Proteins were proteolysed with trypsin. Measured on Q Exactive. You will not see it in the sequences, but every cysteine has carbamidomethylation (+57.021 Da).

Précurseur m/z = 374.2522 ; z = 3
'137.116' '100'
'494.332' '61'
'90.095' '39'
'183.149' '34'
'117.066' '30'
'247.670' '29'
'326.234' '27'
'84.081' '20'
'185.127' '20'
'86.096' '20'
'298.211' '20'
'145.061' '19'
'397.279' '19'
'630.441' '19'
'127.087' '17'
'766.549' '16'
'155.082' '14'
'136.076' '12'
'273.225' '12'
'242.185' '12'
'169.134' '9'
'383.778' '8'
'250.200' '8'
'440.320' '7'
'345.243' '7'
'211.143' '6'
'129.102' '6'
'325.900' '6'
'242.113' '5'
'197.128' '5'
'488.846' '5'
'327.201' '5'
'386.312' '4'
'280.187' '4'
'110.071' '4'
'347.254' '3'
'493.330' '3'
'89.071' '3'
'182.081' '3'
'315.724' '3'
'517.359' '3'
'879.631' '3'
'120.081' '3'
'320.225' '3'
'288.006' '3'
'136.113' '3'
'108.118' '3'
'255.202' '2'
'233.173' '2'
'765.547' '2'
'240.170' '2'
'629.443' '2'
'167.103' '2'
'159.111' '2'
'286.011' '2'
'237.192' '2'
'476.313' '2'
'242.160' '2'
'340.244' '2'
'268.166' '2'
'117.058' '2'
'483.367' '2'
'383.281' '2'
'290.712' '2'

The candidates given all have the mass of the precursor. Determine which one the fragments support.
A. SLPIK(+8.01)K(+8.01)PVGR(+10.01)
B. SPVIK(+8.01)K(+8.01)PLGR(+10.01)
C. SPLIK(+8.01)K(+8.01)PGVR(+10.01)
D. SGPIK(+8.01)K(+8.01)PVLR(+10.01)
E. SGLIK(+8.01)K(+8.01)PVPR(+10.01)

The answer is D.

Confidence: near certain
Marked peaks:
- 86.096: immonium L/I
- 117.066: a2
- 127.087: GP-CO internal
- 145.061: b2
- 155.082: GP internal
- 169.134: PV-CO internal
- 183.149: PI-CO internal
- 185.127: y1
- 197.128: PV internal
- 211.143: PI internal
- 242.113: b3
- 247.670: y4^2+
- 250.200: IK(+8.01) internal
- 268.166: GPI internal
- 273.225: K(+8.01)K(+8.01) internal
- 298.211: y2
- 315.724: y5^2+
- 326.234: y8^3+
- 345.243: y9^3+
- 347.254: PIK(+8.01) internal
- 383.778: y6^2+
- 386.312: IK(+8.01)K(+8.01) internal
- 397.279: y3
- 440.320: y7^2+
- 488.846: y8^2+
- 494.332: y4
- 517.359: y9^2+
- 630.441: y5
- 766.549: y6
- 879.631: y7